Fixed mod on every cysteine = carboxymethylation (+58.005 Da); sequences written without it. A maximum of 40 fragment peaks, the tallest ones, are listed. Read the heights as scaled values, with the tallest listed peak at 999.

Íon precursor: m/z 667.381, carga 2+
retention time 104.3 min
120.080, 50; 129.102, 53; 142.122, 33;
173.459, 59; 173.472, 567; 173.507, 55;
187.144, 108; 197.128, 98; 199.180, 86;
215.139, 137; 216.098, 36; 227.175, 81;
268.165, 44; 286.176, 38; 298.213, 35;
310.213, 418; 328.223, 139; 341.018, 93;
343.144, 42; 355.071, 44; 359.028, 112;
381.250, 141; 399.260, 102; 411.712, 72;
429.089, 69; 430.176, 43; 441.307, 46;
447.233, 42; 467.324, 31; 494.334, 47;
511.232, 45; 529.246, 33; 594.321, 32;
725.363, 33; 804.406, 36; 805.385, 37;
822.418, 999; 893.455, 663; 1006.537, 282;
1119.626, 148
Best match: LTLLAPMNSVFK
Confidence in the match: 0.99
Formula: C62H104N14O16S | Calculated mass: 1332.7475 Da | Explained intensity: 74% | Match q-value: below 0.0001 | Precursor neutral mass: 1332.747 Da | Residues whose order the peaks leave open: L1-T2, N8-K12
Peaks accounted for:
y5+: 594.321
y6+: 725.363
y7+: 822.418
y7++: 411.712
y8+: 893.455
y8++: 447.233
y9+: 1006.537
y10+: 1119.626
b2+: 215.139
b3+: 328.223
b4+: 441.307
y1-H2O+: 129.102
y7-H2O+: 804.406
y7-NH3+: 805.385
b2-H2O+: 197.128
b3-H2O+: 310.213
b5-H2O+: 494.334
a2+: 187.144
int(LL-CO): 199.180
int(LL): 227.175
int(LLA): 298.213
int(PMN): 343.144
int(TLLA): 399.260
int(PMNS): 430.176
int(PMNSV): 529.246
imm(F): 120.080

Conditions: This one is from Sus scrofa. Experimental condition: material: vocal fold; treatment: native (not decellularized). Proteins were digested with trypsin. MS used: Orbitrap Fusion.